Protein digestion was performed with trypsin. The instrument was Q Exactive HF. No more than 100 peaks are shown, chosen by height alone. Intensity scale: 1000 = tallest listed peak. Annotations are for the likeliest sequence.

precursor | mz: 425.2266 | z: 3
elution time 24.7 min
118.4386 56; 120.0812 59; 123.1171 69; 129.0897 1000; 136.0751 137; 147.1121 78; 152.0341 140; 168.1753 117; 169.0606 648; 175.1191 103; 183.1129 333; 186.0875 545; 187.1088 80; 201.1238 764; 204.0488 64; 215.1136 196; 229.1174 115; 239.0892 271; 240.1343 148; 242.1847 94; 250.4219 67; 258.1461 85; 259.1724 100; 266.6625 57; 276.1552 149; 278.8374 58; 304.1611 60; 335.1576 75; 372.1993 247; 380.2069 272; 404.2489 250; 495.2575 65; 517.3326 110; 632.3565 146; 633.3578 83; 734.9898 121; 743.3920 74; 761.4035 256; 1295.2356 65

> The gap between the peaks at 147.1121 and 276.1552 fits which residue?
Observed 129.0431, residue mass 129.0426, matched to glutamate (E).

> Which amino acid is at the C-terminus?
That is lysine (K).

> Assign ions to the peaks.
169.06 b2-17; 186.09 b2; 761.40 y6; 404.25 y3; 372.20 y6-18^2; 276.16 y2; 632.36 y5; 517.33 y4; 259.17 y4^2; 258.15 y2-18; 633.36 y5 M+1; 147.11 y1; 743.39 y6-18; 495.26 y8^2

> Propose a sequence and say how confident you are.
GQVDLEDLKEK (prob. 99%)

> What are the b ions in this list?
b2.